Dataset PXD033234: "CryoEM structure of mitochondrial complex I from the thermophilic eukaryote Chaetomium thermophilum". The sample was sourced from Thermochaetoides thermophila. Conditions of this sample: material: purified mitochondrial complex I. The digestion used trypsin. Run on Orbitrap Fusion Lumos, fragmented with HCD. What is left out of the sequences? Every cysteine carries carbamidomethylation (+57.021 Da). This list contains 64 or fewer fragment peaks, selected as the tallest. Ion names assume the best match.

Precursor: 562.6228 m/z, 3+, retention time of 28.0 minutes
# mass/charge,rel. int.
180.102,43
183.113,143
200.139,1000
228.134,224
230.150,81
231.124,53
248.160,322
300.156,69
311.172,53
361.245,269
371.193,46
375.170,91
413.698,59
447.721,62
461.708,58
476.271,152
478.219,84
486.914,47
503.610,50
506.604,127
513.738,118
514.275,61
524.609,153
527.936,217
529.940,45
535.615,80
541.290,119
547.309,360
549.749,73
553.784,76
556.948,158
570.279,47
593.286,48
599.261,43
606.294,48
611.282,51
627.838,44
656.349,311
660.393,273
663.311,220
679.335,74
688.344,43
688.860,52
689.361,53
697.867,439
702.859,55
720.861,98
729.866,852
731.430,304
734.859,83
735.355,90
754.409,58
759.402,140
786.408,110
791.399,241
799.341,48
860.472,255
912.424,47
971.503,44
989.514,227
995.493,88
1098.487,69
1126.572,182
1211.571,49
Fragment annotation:
| m/z | ion |
|---|---|
| 248.160 | y2 |
| 361.245 | y3 |
| 476.271 | y4 |
| 547.309 | y5 |
| 660.393 | y6 |
| 731.430 | y7 |
| 860.472 | y8 |
| 989.514 | y9 |
| 1126.572 | y10 |
| 627.838 | y11++ |
| 656.349 | y12++ |
| 729.866 | y13++ |
| 486.914 | y13+++ |
| 786.408 | y14++ |
| 524.609 | y14+++ |
| 228.134 | b2 |
| 375.170 | b3 |
| 413.698 | b7++ |
| 478.219 | b8++ |
| 513.738 | b9++ |
| 570.279 | b10++ |
| 663.311 | b12++ |
| 230.150 | y2-H2O |
| 971.503 | y9-H2O |
| 697.867 | y13-CH4SO++ |
| 720.861 | y13-H2O++ |
| 754.409 | y14-CH4SO++ |
| 311.172 | b3-CH4SO |
| 679.335 | b6-H2O |
| 200.139 | a2 |
| 541.290 | parent-CH4SO+++ |
| 556.948 | parent-NH3+++ |
| 300.156 | LAD internal |
| 371.193 | ALAD internal |
Top candidate: NLM[Oxidation]GKHEEALADLTK [0.99]
Mods: oxidation on M3 | Formula: C71H120N20O25S | Cleavages seen: 13 of 14 | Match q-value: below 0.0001 | Source protein: Mitochondrial import receptor subunit-like protein (CTHT_0062880, G0SE88) | Location: 346-360 | Protein's organism: Chaetomium thermophilum | Neutral mass: 1684.847 Da | Order not shown by the fragments: T14-K15